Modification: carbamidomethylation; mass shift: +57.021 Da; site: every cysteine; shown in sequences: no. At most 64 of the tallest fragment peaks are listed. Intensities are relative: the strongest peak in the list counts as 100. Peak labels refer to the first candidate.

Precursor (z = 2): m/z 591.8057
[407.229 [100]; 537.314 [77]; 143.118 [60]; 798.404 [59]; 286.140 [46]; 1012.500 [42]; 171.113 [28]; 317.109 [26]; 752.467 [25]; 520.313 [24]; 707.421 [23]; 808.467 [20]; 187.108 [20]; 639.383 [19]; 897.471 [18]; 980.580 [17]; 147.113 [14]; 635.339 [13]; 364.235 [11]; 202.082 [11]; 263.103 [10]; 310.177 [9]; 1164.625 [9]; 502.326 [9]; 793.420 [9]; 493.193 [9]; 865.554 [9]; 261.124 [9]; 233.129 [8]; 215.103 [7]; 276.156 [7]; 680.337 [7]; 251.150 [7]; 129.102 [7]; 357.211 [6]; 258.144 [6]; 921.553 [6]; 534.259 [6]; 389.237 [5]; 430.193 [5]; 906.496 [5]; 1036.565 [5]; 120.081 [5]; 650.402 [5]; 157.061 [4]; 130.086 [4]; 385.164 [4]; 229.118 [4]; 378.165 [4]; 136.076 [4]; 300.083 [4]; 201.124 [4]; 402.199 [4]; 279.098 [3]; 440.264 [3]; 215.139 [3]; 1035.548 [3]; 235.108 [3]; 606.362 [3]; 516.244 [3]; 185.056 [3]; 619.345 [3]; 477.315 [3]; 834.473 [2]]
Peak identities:
y1	147.113
y2	310.177
y3	407.229
y4	520.313
y5	635.339
y6	798.404
y7	897.471
y8	1012.500
b2	171.113
b3	286.140
y1-18	129.102
y1-17	130.086
a2	143.118
a3	258.144
internal DV-28	187.108
internal LD-28	201.124
internal DV	215.103
internal LD	229.118
internal PY-28	233.129
internal PY	261.124
internal YD	279.098
internal DVY	378.165
internal DVYD	493.193
immonium Y	136.076
Putative peptide: GLDVYDIPYK, probability 99%
PTMs: none
Elemental formula: C56H83N11O17
Theoretical neutral mass: 1181.5968 Da
Mass error: +0.0 ppm
Share of listed intensity explained: 57%
Source protein: ATP-dependent RNA helicase (LOC113494392, A0A7E5VJX9)
Observed mass: 1181.597 Da
Order taken from the database: G1-L2

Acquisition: Organisms in this study: Spodoptera frugiperda and Trichoplusia ni. Sample conditions: strain: High Five; material: cells; extract: tryptic peptides, high pH reversed-phase prefractionated; method: MaxQuant Andromeda peak list, HCD FTMS. Enzyme used for proteolysis: trypsin. These are deconvoluted peaks, so an ion of higher charge, the precursor included, can appear at its 1+ m/z.